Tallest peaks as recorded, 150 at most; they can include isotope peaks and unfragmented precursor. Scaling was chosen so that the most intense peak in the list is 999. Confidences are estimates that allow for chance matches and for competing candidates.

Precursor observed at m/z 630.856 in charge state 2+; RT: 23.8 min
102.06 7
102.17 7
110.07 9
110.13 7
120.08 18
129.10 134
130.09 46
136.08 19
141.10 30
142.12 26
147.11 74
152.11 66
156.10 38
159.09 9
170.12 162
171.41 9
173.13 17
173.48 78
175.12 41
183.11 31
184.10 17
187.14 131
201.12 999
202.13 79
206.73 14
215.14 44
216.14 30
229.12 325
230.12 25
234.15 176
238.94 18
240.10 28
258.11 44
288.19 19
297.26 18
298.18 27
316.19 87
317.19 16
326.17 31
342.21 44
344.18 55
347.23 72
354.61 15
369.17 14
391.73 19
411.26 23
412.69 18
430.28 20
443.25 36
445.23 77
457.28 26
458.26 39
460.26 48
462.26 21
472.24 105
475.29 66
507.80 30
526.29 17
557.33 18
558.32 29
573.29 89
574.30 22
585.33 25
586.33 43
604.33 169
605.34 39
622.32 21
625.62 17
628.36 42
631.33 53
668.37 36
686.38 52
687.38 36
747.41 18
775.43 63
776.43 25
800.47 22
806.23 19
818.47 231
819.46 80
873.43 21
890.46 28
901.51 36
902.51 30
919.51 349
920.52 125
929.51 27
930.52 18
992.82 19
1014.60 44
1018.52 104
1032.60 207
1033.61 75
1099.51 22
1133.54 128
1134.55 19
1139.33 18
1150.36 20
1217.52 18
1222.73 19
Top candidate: DILTK(hib)EQISK (prob. 0.90)
Modifications: hydroxyisobutyrylation on K5; Intensity explained: 72%; Bonds covered: 8 of 9; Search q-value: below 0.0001; Source protein: Prenylcysteine oxidase 1 (Pcyox1, Q9CQF9); Location: 411-420; Taxon: Mus musculus
Labelled peaks:
immonium E	102.06
y_1-H2O	129.10
y_1-NH3	130.09
y_1	147.11
int. LT-CO	187.14
a_2	201.12
a_2 iso1	202.13
int. LT	215.14
y_2-H2O	216.14
b_2	229.12
b_2 iso1	230.12
y_2	234.15
int. EQ-H2O	240.10
int. EQ	258.11
int. TK(hib)-CO	288.19
int. TK(hib)-H2O	298.18
int. TK(hib)	316.19
int. TK(hib) iso1	317.19
int. K(hib)E-H2O	326.17
b_3	342.21
int. K(hib)E	344.18
y_3	347.23
b_4	443.25
int. TK(hib)E	445.23
y_4-H2O	457.28
y_4-NH3	458.26
y_7 2+	460.26
int. K(hib)EQ	472.24
y_4	475.29
y_8-H2O 2+	507.80
int. LTK(hib)E	558.32
int. TK(hib)EQ	573.29
int. TK(hib)EQ iso1	574.30
int. K(hib)EQI	585.33
y_5-H2O	586.33
y_5	604.33
y_5 iso1	605.34
y_6-H2O	800.47
y_6	818.47
y_7-H2O	901.51
y_7-H2O iso1	902.51
y_7	919.51
y_7 iso1	920.52
y_8-H2O	1014.60
y_8	1032.60
y_8 iso1	1033.61

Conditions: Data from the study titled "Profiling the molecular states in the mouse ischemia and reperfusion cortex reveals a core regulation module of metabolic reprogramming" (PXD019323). This sample is of Mus musculus origin. Enzymatic digestion was performed using trypsin. Instrument: Q Exactive Plus; fragmentation: HCD.